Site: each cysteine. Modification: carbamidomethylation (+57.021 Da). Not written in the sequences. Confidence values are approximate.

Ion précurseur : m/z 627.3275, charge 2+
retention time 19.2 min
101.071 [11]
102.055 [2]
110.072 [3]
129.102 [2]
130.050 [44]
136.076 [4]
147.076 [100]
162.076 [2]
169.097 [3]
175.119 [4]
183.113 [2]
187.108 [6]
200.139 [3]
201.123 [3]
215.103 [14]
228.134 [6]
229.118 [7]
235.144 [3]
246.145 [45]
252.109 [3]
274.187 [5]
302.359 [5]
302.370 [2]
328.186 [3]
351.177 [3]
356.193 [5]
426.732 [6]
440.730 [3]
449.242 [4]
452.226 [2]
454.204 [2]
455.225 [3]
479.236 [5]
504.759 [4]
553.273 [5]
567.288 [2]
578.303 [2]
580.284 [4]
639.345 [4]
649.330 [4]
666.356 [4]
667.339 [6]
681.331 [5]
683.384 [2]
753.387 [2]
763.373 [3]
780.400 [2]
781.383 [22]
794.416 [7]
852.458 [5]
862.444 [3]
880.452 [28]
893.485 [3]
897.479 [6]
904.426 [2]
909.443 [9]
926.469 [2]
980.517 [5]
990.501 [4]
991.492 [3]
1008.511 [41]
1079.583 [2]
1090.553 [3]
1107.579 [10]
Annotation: 147.076 = y1 +Q, 246.145 = y2 +V, 926.469 = y8, 215.103 = b2 +VD, 328.186 = b3 +L, 667.339 = b6 +TTH, 781.383 = b7 +N, 880.452 = b8 +V, 440.730 = b8^2+, 1008.511 = b9 +Q, 504.759 = b9^2+, 1107.579 = b10 +V, 130.050 = y1-NH3, 228.134 = y2-H2O, 229.118 = y2-NH3, 356.193 = y3-H2O, 909.443 = y8-NH3, 455.225 = y8-NH3^2+, 649.330 = b6-H2O, 763.373 = b7-H2O, 862.444 = b8-H2O, 990.501 = b9-H2O, 991.492 = b9-NH3, 1090.553 = b10-NH3, 187.108 = a2, 639.345 = a6, 753.387 = a7, 852.458 = a8, 980.517 = a9, 1079.583 = a10, 252.109 = HN internal, 351.177 = HNV internal, 452.226 = THNV internal, 454.204 = TTHN internal, 479.236 = HNVQ internal, 101.071 = imm. Q, 110.072 = imm. H
Peptide call: VDLTTHNVQVQ
Match confidence: firm, 99%
Modifications: none
Theoretical neutral mass: 1252.6412 Da
Precursor error: -0.6 ppm
Matched intensity: 82%
Precursor neutral mass: 1252.640 Da
Residues whose order the peaks leave open: V1-D2, T4-H6

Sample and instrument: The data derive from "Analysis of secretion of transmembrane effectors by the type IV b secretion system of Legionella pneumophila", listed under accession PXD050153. Sample species: Legionella pneumophila. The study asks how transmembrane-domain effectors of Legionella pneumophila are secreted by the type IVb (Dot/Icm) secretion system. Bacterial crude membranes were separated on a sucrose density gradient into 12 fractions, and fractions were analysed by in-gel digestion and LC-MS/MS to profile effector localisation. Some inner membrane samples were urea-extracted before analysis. Sucrose gradient membrane fractionation into 12 fractions, optional 8 M urea extraction, SDS-PAGE, in-gel trypsin/chymotrypsin digestion; Easy-nLC 1200 reversed phase 57 or 87 min gradient, Q Exactive HF data-dependent HCD. Digestion was done with trypsin. Fragmentation: HCD.